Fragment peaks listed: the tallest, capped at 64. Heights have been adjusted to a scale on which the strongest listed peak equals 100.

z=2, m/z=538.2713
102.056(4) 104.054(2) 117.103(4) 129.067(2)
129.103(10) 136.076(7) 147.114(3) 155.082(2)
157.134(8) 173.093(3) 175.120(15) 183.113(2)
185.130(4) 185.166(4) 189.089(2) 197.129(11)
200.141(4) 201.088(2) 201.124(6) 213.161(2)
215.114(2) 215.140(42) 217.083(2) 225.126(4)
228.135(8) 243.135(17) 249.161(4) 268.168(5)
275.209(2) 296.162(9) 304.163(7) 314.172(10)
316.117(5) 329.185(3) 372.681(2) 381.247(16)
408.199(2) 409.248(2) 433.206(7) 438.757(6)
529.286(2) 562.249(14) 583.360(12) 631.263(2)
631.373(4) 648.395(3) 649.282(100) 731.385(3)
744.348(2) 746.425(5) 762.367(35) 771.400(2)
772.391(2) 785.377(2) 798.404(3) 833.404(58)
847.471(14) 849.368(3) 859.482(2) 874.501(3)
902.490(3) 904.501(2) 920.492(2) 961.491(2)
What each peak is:
m/z 175.12: y1
m/z 304.16: y2
m/z 433.21: y3
m/z 562.25: y4
m/z 649.28: y5
m/z 762.37: y6
m/z 833.40: y7
m/z 243.14: b2
m/z 314.17: b3
m/z 372.68: y6-H2O(2+)
m/z 408.20: y7-H2O(2+)
m/z 225.13: b2-H2O
m/z 296.16: b3-H2O
m/z 409.25: b4-H2O
m/z 102.06: a1
m/z 215.14: a2
m/z 157.13: int. LA-CO
m/z 183.11: int. LS-H2O
m/z 185.13: int. LA
m/z 189.09: int. SE-CO
m/z 201.12: int. LS
m/z 217.08: int. SE
Proposed peptides:
- ELALSEEER: 0.99
Modifications: none
Molecular formula: C44H74N12O19
Monoisotopic mass: 1074.5193 Da
Precursor mass error: +8.1 ppm
Backbone bonds with an ion: 7 of 8
Protein: VWA containing CoxE protein (DEACI_0221, A0A8S0W9V6)
Measured neutral mass: 1074.528 Da
Order not shown by the fragments: E1-L2

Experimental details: Source organism: Acididesulfobacillus acetoxydans. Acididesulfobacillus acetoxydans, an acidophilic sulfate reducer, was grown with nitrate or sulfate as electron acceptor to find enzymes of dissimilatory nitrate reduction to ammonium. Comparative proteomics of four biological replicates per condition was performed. The sample: strain: DSM 29876; material: cells; medium: anoxic basal medium with glycerol and yeast extract; time: mid-exponential phase; treatment: nitrate as electron acceptor (20 mM nitrate). Enzyme: trypsin. Fragmentation: HCD; instrument: Orbitrap Exploris 480.